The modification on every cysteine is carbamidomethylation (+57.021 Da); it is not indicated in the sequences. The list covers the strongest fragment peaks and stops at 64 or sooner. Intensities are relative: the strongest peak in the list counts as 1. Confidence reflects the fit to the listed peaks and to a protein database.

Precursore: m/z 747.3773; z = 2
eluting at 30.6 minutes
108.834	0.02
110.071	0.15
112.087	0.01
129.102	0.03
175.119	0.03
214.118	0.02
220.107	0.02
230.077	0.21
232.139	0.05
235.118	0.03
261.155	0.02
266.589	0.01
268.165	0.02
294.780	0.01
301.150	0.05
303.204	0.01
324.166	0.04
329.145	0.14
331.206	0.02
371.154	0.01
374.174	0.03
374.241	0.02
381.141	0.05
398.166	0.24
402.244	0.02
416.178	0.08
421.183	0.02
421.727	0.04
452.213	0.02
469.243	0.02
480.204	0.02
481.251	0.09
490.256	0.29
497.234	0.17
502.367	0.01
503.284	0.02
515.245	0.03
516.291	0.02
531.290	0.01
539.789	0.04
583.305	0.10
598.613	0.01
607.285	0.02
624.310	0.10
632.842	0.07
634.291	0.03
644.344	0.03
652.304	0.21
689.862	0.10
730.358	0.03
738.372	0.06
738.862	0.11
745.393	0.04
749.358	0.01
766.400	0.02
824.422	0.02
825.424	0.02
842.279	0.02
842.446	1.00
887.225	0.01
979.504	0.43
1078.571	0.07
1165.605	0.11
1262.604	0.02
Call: DNVSVHPTQNAVGR
Reliability: 0.99
Modified residues: none
Precursor mass error: +1.2 ppm
Share of listed intensity explained: 89%
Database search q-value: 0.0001
Precursor neutral mass: 1492.740 Da
Residues whose order the peaks leave open: none
Peaks accounted for:
110.071	imm(H)
112.087	imm(R-NH3)
175.119	y1
214.118	int(NV)
230.077	b2
232.139	y2
235.118	int(HP)
301.150	a3
324.166	int(SVH)
329.145	b3
331.206	y3
398.166	b4-H2O
402.244	y4
416.178	b4
421.727	y8++
481.251	y9-H2O++
490.256	y9++
497.234	b5-H2O
515.245	b5
516.291	y5
539.789	y10++
583.305	y11++
624.310	a6
632.842	y12++
634.291	b6-H2O
644.344	y6
652.304	b6
689.862	y13++
738.372	precursor-H2O++
738.862	precursor-NH3++
745.393	y7
749.358	b7
825.424	y8-NH3
842.446	y8
979.504	y9
1078.571	y10
1165.605	y11
1262.604	b12

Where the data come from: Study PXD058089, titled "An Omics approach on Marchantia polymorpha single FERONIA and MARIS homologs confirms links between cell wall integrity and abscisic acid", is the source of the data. The origin of the sample is Marchantia polymorpha. The sample: run type: fraction series; material: thallus with rhizoids; pooled conditions: Tak-1, Tak-2, Mpfer-1, Mpmri-1; extract: strong cation exchange fractionation; fraction: SCX fraction 6. The digesting enzyme was trypsin. Mass spectrometer: Q Exactive Plus. Fragmentation method: HCD.